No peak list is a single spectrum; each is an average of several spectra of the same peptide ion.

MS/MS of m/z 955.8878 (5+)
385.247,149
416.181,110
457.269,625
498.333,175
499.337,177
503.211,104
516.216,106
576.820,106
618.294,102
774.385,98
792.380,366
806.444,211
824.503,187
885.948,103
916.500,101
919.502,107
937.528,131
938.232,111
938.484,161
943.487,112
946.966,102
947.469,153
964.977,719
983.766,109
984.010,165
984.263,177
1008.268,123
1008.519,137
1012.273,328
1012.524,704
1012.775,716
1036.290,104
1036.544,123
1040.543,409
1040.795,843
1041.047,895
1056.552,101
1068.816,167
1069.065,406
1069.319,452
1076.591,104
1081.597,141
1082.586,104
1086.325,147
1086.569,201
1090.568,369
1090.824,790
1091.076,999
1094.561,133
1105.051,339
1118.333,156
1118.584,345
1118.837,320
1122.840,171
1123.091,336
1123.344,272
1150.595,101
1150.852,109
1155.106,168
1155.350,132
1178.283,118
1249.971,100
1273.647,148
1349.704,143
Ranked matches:
1. SAEQSLIN(+0.98)LATDHLDLLLIHRPDPLMDADEVADAFKHLHQSGK (0.90)
Calculated mass: 4774.4025 Da
Bond coverage: 13 of 42
Source protein: Oxidoreductase YdhF (ydhF, P76187)
Protein positions: 109-151
Organism: Escherichia coli
Order not fixed by the main ion series: A2-Q4, N8-L9, T11-L14, D15-D23, L25-D27, A28-D33, F35-K36, H37-K43
Fragment annotation:
b20-H2O++: 1091.08
y20++: 1105.05
y7+: 806.44
y42^5: 938.48
y34+++: 1273.65
y36+++: 1349.70
y9+: 1081.60
b27+++: 1008.52
y29+++: 1094.56
b4+: 416.18
y10++: 576.82
b5+: 503.21
y9+ 13C: 1082.59
y19++: 1056.55
y8-H2O+: 916.50
y33+++: 1249.97

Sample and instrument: The biological material was derived from Escherichia coli. Fragmentation type: HCD.